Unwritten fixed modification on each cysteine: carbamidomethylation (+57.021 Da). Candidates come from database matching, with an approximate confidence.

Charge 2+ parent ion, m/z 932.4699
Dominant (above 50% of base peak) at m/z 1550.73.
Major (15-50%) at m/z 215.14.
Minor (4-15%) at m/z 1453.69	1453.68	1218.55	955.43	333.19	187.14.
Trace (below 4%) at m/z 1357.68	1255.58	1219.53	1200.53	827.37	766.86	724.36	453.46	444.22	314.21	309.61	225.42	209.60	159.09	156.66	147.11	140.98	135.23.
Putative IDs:
1) TLVPPTNSVQFMSEWK 99%
Modified residues: none
Formula: C85H130N20O25S
Theoretical neutral mass: 1862.9237 Da
Mass error: +0.8 ppm
Bonds covered: 8 of 15
Protein match: RNA polymerase II-associated protein 3 (LOC113502366, A0A7E5WHS3)
Species: Trichoplusia ni
Measured neutral mass: 1862.925 Da
Order not fixed by the main ion series: T1-L2, P5-T6, N7-V9, F11-E14
Peak assignments: 1550.73 -> y(13), 215.14 -> b(2), 187.14 -> a(2), 333.19 -> y(2), 1453.68 -> y(12), 955.43 -> y(7), 159.09 -> immonium W, 827.37 -> y(6), 766.86 -> y(13)-H2O++, 1255.58 -> y(10), 314.21 -> b(3), 147.11 -> y(1)

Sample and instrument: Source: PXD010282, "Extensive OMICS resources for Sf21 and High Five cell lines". The study's record names Spodoptera frugiperda and Trichoplusia ni. Sample conditions: strain: High Five; material: cells; extract: tryptic peptides, high pH reversed-phase prefractionated; method: MaxQuant Andromeda peak list, HCD FTMS. Enzymatic digestion was performed using trypsin. The peak lists were processed by MaxQuant, which moves fragments of known charge to their 1+ m/z.